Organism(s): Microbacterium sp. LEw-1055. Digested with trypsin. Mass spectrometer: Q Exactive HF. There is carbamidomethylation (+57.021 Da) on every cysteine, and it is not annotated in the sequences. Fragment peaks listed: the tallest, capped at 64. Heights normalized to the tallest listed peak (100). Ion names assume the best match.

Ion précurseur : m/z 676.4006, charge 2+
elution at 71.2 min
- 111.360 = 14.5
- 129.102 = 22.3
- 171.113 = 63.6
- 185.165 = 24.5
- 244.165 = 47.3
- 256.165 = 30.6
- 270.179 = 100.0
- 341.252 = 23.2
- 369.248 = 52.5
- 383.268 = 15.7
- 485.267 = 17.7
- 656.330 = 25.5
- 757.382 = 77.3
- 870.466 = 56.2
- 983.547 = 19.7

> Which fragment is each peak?
y1-H2O 129.102; b2 171.113; y2 244.165; int GVV 256.165; b3 270.179; a4 341.252; b4 369.248; y5 485.267; y7 656.330; y8 757.382; y9 870.466; y10 983.547

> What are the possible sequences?
IGVVLLTGNGPSPK
Estimated confidence: 99%
Runners-up: none